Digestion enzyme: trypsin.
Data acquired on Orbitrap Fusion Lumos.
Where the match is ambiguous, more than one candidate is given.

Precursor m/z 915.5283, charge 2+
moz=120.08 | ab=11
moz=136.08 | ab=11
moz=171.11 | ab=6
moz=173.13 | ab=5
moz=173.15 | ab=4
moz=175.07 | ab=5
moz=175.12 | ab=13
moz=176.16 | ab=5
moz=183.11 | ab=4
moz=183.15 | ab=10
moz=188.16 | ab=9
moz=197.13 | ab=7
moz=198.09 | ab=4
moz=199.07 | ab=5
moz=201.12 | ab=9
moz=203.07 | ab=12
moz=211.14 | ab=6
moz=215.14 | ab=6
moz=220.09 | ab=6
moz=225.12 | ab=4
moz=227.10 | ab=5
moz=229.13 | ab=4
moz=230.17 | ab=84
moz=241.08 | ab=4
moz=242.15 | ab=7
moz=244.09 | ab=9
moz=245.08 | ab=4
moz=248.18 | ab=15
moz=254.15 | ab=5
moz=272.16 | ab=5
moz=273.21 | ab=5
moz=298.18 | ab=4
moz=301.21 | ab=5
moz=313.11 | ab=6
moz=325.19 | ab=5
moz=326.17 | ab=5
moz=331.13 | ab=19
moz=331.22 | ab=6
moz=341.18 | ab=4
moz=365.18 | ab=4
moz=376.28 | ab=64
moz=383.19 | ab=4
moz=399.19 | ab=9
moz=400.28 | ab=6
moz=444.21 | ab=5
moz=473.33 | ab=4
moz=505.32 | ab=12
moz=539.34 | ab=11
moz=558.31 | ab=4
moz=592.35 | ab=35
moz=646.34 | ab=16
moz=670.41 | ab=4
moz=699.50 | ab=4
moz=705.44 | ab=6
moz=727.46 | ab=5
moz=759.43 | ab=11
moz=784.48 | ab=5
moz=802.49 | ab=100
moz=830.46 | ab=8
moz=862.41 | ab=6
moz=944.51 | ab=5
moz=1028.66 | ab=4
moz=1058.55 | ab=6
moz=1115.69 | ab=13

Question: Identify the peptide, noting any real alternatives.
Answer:
  SDQLTGLSLLPLSEK(tmt) (0.99)

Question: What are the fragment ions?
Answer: 376.28 (y1+) | 505.32 (y2+) | 592.35 (y3+) | 705.44 (y4+) | 802.49 (y5+) | 1028.66 (y7+) | 1115.69 (y8+) | 203.07 (b2+) | 331.13 (b3+) | 444.21 (b4+) | 784.48 (y5-H2O+) | 313.11 (b3-H2O+) | 175.07 (a2+) | 171.11 (internal GL) | 173.13 (internal LS-CO) | 183.11 (internal LS-H2O) | 183.15 (internal LP-CO) | 197.13 (internal LT-H2O) | 201.12 (internal LS) | 211.14 (internal LP) | 215.14 (internal LT) | 242.15 (internal QL) | 244.09 (internal DQ) | 254.15 (internal LTG-H2O) | 272.16 (internal LTG) | 298.18 (internal PLS) | 230.17 (whole tag)

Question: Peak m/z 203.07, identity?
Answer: That peak, m/z 203.07, is b2+: the first 2 residues (SD), charge 1+.

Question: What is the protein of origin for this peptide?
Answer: Plectin (Plec, Q9QXS1), residues 3345 to 3359.

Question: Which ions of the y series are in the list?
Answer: y1, y2, y3, y4, y5, y7 and y8.